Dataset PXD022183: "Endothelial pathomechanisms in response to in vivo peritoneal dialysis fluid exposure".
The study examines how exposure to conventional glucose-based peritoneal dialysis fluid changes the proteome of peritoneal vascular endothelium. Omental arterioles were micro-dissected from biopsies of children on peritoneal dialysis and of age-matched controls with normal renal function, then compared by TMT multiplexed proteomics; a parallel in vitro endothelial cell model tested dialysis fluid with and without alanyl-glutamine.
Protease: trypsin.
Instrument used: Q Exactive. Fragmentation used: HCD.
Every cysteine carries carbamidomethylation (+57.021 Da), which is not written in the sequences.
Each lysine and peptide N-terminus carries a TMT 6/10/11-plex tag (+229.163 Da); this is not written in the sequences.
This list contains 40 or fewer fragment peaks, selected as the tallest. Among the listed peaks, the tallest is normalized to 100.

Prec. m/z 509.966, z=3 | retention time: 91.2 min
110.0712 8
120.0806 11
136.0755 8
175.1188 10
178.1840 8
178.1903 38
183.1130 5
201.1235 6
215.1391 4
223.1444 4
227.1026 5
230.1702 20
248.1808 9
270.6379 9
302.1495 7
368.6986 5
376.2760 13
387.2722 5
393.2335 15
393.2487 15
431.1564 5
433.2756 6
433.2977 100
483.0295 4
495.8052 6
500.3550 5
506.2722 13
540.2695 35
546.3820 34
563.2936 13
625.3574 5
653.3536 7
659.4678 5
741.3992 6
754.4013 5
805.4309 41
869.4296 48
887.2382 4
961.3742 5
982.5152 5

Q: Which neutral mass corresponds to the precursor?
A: Neutral mass: 1526.876 Da; formula: (m/z − 1.00728) × 3.

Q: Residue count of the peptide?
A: Length: 9 residues.

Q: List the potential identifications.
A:
1) YM[Oxidation]ITDIIGK, probability 99%

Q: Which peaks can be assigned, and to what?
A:
376.2760 → y1
433.2977 → y2
546.3820 → y3
659.4678 → y4
393.2335 → b1
540.2695 → b2
653.3536 → b3
754.4013 → b4
869.4296 → b5
982.5152 → b6
805.4309 → b5-CH4SO
625.3574 → a3
215.1391 → IT internal
136.0755 → immonium Y
230.1702 → intact tag